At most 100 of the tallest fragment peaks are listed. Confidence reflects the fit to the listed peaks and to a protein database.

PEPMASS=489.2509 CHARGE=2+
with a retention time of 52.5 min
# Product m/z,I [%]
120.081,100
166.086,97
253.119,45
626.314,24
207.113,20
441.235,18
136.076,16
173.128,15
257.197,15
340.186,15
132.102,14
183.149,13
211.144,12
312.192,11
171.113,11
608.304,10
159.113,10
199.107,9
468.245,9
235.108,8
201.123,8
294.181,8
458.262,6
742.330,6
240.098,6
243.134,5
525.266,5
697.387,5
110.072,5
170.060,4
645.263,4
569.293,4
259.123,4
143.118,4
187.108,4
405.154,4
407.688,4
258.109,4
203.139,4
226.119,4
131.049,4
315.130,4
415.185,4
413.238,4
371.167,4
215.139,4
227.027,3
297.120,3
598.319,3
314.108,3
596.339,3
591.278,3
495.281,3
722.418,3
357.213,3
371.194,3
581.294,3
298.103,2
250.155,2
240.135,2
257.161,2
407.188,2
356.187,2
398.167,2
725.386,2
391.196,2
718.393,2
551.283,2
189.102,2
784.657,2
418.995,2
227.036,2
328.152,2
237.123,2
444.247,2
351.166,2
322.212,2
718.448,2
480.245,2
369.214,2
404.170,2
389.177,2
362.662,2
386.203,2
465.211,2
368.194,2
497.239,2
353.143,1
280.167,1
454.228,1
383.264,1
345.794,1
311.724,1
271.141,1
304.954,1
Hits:
#1 TPLEQGVSF, 99%
Modifications: none
Molecular formula: C44H68N10O15
Theoretical neutral mass: 976.4866 Da
Error: +0.7 ppm
Share of listed intensity explained: 66%
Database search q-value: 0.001
Species: Homo sapiens
Identified fragments: 120.081 imm F, 159.113 VS-28 internal, 166.086 y1, 171.113 a2, 183.149 PL-28 internal, 187.108 VS internal, 199.107 b2, 211.144 PL internal, 215.139 LE-28 internal, 235.108 y2-18, 240.098 EQ-18 internal, 243.134 LE internal, 253.119 y2, 258.109 EQ internal, 294.181 b3-18, 297.120 EQG-18 internal, 312.192 b3, 315.130 EQG internal, 340.186 PLE internal, 371.194 LEQ internal, 391.196 y4-18, 413.238 a4, 441.235 b4, 468.245 PLEQ internal, 480.245 precursor-18^2, 525.266 PLEQG internal, 551.283 b5-18, 569.293 b5, 598.319 a6, 608.304 b6-18, 626.314 b6, 697.387 a7, 725.386 b7

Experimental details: The sample was taken from Homo sapiens. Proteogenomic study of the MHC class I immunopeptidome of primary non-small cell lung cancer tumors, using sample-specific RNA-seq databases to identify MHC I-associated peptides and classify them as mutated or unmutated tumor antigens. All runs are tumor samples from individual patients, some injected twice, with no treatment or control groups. Sample details: material: lung tumor tissue; clinical group: non-small cell lung carcinoma; extract: MHC class I immunoprecipitation (W6/32), eluted peptides. The samples were not digested with a protease. The data come from orbitrap.